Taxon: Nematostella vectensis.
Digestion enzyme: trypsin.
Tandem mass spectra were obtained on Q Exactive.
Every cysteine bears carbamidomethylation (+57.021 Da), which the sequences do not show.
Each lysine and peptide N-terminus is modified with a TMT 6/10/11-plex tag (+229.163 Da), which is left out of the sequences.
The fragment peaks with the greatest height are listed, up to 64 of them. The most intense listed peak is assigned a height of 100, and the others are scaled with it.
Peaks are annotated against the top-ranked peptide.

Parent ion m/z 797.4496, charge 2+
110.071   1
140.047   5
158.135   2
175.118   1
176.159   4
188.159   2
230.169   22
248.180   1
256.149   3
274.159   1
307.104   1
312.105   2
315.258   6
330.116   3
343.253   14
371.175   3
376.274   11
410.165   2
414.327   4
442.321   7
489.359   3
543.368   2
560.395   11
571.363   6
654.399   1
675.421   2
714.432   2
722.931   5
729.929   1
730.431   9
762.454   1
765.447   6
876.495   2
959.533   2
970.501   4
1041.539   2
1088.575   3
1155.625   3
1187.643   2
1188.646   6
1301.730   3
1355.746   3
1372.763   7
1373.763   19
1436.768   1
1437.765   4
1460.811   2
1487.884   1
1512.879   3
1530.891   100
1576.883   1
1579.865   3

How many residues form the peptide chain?
Number of residues: 10.

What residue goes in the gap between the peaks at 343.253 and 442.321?
Spacing 99.068 -> valine (V), residue mass 99.068.

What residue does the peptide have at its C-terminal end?
It is lysine (K).

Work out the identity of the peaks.
- 230.17: whole tag
- 343.25: b1
- 376.27: y1
- 560.40: y3
- 442.32: b2
- 765.45: prec-CH4SO(2+)
- 315.26: a1
- 571.36: b3
- 970.50: b7-CH4SO
- 414.33: a2
- 489.36: y2
- 1088.58: y8-CH4SO
- 959.53: y7-CH4SO
- 543.37: a3
- 1041.54: b8-CH4SO
- 876.50: y6
- 1187.64: y9-CH4SO
- 675.42: y4
- 762.45: y5
- 654.40: b4-CH4SO

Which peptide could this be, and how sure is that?
1. LVEM(+15.99)NSDALK: 0.99

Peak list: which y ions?
y1, y2, y3, y4, y5 and y6.

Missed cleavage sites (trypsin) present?
There are none.

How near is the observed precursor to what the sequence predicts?
The calculated m/z is 797.4497, so the error is -0.2 ppm.